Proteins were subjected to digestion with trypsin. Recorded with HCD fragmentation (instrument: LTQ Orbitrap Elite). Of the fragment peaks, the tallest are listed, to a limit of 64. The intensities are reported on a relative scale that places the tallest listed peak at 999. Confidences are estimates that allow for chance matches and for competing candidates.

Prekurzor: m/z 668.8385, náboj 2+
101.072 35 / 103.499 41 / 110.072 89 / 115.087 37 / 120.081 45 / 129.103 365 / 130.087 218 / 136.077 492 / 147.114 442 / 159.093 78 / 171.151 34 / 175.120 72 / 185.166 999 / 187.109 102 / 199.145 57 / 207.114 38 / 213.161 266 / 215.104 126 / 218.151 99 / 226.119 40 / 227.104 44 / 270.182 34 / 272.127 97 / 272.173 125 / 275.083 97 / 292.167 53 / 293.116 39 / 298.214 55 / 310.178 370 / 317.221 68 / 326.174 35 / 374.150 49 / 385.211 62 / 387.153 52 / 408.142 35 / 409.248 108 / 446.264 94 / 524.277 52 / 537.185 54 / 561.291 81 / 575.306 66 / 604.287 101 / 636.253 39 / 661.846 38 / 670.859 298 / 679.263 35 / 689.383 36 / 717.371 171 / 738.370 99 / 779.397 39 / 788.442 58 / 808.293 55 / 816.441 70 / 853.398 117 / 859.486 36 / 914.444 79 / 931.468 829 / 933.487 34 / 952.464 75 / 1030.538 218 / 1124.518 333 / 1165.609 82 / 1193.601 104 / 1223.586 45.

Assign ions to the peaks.
185.166 a2, 136.077 imm. Y, 147.114 y1, 129.103 y1-H2O, 1124.518 y10, 213.161 b2, 130.087 y1-NH3, 215.104 int(DV), 853.398 y7, 187.109 int(DV-CO), 738.370 y6, 218.151 y2, 272.127 int(VGD), 446.264 y4, 952.464 y8, 317.221 y3, 575.306 y5, 385.211 b4, 537.185 int(DYEE), 387.153 int(GDVD), 1223.586 y11, 293.116 int(YE), 408.142 int(DYE), 270.182 b3

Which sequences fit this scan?
LVGDVDYEEVAK (99%)